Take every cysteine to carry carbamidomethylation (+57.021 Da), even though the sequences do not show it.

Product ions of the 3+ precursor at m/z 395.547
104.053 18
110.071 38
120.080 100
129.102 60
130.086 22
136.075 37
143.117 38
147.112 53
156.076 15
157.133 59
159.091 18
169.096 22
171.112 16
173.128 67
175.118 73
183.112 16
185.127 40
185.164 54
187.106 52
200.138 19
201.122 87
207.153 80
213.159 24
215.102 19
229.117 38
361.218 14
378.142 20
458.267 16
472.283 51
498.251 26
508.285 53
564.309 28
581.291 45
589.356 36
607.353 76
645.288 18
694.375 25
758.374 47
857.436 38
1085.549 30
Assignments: 175.118 y1; 187.106 a2; 758.374 y5; 581.291 y4-CH4SO; 110.071 Imm-H; 857.436 y6; 1085.549 y8; 498.251 y3; 694.375 y5-CH4SO; 215.102 b2; 104.053 Imm-M; 159.091 Imm-W; 645.288 y4
Candidates, best first:
1. VDLVLM(ox)HWR (99%)
Monoisotopic mass: 1183.6172 Da | Intensity explained: 28% | Backbone bonds with an ion: 7 of 8 | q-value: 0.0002 | Protein: DnaJ homolog subfamily C member 13 (DNAJC13, O75165) | Neutral mass: 1183.619 Da | Stretches of unproven order: H7-W8

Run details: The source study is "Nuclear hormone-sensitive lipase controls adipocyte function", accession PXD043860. Sample species: Homo sapiens. The peptides come from proteins digested with trypsin. Which instrument? Q Exactive. Where isotope peaks gave a fragment's charge, it was converted to its singly charged m/z.